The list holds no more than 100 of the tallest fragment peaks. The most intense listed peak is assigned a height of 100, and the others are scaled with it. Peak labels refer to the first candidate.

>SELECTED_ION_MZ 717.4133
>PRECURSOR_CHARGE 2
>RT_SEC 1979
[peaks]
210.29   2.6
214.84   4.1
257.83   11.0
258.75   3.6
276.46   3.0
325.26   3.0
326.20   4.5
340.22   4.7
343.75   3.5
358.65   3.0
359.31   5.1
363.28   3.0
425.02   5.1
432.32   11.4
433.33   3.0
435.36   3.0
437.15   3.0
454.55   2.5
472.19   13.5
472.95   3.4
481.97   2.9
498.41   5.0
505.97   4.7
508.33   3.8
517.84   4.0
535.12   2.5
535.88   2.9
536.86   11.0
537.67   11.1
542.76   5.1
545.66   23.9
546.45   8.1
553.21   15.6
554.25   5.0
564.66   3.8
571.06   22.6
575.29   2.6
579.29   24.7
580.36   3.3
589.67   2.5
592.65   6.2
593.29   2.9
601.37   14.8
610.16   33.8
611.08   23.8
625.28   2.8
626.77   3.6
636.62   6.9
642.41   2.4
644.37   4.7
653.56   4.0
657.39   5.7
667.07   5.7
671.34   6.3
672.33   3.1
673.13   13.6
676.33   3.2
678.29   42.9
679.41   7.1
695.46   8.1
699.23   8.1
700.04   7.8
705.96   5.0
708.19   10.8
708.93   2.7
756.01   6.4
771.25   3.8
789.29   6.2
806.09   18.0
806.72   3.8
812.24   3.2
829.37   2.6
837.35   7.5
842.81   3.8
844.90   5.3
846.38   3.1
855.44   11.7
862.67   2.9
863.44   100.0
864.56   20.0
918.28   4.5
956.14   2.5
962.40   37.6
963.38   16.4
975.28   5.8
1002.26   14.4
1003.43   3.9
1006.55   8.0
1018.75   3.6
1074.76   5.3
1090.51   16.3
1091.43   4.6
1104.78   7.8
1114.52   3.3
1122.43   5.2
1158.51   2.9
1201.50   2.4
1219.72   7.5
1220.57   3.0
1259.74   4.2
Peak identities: b(3)-18 at 326.20, y(4) or y(8)^2 at 432.32, b(4) at 472.19, y(10)-18^2 at 536.86, y(10)^2 at 545.66, b(5)-18 at 553.21, b(5) at 571.06, y(5) at 579.29, y(5)+i at 580.36, y(11)-18^2 at 601.37, y(11)^2 or b(6)-18 at 610.16, y(6) at 678.29, y(6)+i at 679.41, precursor-18^2 at 708.19, b(8)-18 at 837.35, y(8)-17 at 846.38, b(8) at 855.44, y(8) at 863.44, y(8)+i at 864.56, y(9) at 962.40, y(9)+i at 963.38, b(9) at 1002.26, b(9)+i at 1003.43, y(10) at 1090.51, y(10)+i at 1091.43, b(11) at 1158.51, y(11)-18 at 1201.50, y(11) at 1219.72, y(11)+i at 1220.57, b(12) at 1259.74
Rank 1: TLEQVGKVFGVTR (prob. 0.99)
Mass error: +5.7 ppm
Bonds covered: 9 of 12
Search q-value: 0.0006
From protein: RNA polymerase sigma factor SigA (sigA, A0A2T5ILM1)
Neutral mass: 1432.812 Da
Order taken from the database: T1-L2, G6-K7, G10-V11

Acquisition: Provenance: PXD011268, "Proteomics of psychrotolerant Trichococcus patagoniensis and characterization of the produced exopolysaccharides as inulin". The sample originates from Trichococcus patagoniensis. Conditions of this sample: strain: DSM 18806T; material: cells; treatment: growth at 0 °C; extract: French press lysate, in-gel tryptic digest; fraction: gel slice c. The digest was prepared with trypsin. The mass spectrometer used was LTQ Orbitrap, with CID as the fragmentation method. Expect fragment mass errors of up to 0.5 m/z.